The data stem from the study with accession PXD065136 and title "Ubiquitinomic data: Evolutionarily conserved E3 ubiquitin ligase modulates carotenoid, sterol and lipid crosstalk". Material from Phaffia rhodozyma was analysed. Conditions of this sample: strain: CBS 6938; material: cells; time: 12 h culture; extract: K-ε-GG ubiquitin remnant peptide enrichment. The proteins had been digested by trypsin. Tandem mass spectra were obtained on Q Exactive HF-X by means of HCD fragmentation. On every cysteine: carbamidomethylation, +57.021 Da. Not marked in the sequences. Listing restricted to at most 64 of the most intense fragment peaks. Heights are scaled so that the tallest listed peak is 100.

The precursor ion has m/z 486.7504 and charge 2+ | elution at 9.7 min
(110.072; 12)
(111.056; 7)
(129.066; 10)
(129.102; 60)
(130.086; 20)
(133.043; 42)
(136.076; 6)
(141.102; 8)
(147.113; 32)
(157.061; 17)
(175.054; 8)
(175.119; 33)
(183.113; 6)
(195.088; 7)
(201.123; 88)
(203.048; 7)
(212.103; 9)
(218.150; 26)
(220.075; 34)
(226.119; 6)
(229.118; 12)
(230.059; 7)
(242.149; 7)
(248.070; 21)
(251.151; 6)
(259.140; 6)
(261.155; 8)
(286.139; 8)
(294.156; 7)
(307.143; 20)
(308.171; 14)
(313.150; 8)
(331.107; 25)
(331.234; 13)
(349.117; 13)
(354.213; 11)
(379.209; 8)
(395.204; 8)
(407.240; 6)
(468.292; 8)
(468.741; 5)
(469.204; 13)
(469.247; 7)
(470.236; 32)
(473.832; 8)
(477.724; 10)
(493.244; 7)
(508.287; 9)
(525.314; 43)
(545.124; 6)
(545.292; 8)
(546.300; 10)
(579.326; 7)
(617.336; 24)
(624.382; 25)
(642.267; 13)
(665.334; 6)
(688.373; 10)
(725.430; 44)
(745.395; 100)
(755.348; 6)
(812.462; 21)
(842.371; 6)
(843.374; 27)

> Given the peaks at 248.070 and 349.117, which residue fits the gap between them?
That is a gap of 101.047, so it matches threonine (T) (residue mass 101.048).

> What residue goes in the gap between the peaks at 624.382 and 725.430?
A difference of 101.048 is observed; it matches threonine (T), residue mass 101.048.

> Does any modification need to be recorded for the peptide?
The answer is no.

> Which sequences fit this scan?
CSTVGHIAK
Match confidence: 0.99

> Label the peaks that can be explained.
immonium H 110.072, y(1)-H2O 129.102, y(1)-NH3 130.086, a(1) 133.043, y(1) 147.113, GH internal 195.088, y(2)-NH3 201.123, y(2) 218.150, a(2) 220.075, b(2)-H2O 230.059, b(2) 248.070, HI internal 251.151, VGH internal 294.156, GHI internal 308.171, b(3)-H2O 331.107, y(3) 331.234, b(3) 349.117, y(7)-H2O++ 354.213, GHIA internal 379.209, TVGH internal 395.204, VGHI internal 407.240, y(4) 468.292, y(5)-NH3 508.287, y(5) 525.314, y(6) 624.382, b(6) 642.267, y(7) 725.430, b(7) 755.348, y(8) 812.462

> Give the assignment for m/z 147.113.
m/z 147.113 represents y(1), namely the last residue (K), charge 1+.

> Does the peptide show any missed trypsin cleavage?
There are none.

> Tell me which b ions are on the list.
b2, b3, b6 and b7.

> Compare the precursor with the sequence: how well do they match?
Against the calculated m/z of 486.7502, the error is +0.4 ppm.